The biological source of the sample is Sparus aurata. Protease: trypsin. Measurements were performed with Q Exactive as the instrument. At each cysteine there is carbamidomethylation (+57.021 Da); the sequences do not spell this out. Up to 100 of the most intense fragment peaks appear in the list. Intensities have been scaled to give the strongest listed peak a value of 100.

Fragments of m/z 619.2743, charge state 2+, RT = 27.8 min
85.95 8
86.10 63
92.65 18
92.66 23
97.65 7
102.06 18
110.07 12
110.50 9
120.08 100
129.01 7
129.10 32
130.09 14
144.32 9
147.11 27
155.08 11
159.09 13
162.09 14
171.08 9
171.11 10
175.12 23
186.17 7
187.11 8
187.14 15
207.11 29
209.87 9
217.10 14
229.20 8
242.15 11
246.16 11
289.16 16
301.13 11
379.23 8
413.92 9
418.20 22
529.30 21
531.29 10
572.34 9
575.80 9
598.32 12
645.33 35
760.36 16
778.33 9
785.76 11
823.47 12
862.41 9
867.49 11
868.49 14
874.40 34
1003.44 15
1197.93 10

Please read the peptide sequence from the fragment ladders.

The precursor m/z of 619.2743 at charge 2+ translates to a neutral mass of 1236.534 Da.

y series read C-terminus first; origin at water plus a proton (19.018):
y1 175.12: +156.10 = R
y2 289.16: +114.04 = N
y3 418.20: +129.04 = E
y4 531.29: +113.09 = L/I
y5 645.33: +114.04 = N
y6 760.36: +115.03 = D
y7 874.40: +114.04 = N
y8 1003.44: +129.04 = E
Between the last y ion and the whole peptide (MH+): 234.10 = a mass that would fit A + Y, or F + S, or H + P

These steps get as far as [234.10 Da]ENDNLENR, leaving the gaps open. Each L may be isoleucine.

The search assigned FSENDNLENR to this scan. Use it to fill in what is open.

234.10 = FS (calculated 234.100)
The peptide's calculated mass is 1236.537 Da.

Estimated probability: 99%
What each peak is: 120.08 immonium F; 86.10 immonium L/I; 645.33 y(5); 874.40 y(7); 207.11 a(2); 175.12 y(1); 418.20 y(3); 102.06 immonium E; 760.36 y(6); 289.16 y(2); 1003.44 y(8); 217.10 b(2)-H2O; 531.29 y(4)